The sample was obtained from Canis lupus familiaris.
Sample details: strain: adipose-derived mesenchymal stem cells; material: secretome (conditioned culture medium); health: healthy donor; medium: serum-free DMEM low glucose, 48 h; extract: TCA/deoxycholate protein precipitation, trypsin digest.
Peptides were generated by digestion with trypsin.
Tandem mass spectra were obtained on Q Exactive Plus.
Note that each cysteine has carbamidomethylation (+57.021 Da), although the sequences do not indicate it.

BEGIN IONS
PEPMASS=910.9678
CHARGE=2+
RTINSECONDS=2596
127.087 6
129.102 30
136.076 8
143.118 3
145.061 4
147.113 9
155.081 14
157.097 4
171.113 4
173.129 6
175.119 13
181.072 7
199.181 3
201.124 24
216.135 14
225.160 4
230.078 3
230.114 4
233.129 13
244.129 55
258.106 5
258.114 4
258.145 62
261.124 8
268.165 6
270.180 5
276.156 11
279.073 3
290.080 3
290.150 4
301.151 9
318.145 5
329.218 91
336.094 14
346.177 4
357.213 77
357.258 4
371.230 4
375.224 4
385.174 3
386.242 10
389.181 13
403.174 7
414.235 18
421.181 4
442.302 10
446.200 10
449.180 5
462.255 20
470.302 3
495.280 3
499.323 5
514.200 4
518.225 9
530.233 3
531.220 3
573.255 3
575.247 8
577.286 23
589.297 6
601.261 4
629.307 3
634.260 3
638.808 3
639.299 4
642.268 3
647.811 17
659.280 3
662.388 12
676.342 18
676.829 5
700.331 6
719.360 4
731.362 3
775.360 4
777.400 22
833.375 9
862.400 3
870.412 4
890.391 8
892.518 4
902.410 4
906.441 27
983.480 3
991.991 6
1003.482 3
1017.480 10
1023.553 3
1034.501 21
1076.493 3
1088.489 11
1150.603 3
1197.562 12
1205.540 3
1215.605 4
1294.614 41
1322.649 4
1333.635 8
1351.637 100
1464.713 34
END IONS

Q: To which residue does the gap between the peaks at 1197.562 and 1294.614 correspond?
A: Measured gap 97.052 versus residue mass 97.053: a match to proline (P).

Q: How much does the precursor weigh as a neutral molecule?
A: That works out to 1819.921 Da: (m/z − 1.00728) × 2.

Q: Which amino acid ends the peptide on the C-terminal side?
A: The residue is lysine (K).

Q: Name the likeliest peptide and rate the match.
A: ISGVIGPYQETVDSVEK
Confidence: 0.99
Competing matches: none in contention

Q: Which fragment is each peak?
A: 147.113 y1 | 276.156 y2 | 375.224 y3 | 462.255 y4 | 577.286 y5 | 777.400 y7 | 906.441 y8 | 1034.501 y9 | 1197.562 y10 | 1294.614 y11 | 647.811 y11++ | 1351.637 y12 | 1464.713 y13 | 201.124 b2 | 258.145 b3 | 357.213 b4 | 470.302 b5 | 129.102 y1-H2O | 1017.480 y9-NH3 | 638.808 y11-H2O++ | 639.299 y11-NH3++ | 1333.635 y12-H2O | 173.129 a2 | 329.218 a4 | 442.302 a5 | 127.087 internal GP-CO | 143.118 internal IG-CO | 145.061 internal SG | 155.081 internal GP | 157.097 internal GV | 171.113 internal IG | 230.114 internal QE-CO | 233.129 internal PY-CO | 244.129 internal SGV | 258.106 internal QE | 261.124 internal PY | 268.165 internal IGP | 270.180 internal GVI | 318.145 internal GPY | 389.181 internal PYQ | 446.200 internal GPYQ | 518.225 internal PYQE | 136.076 imm Y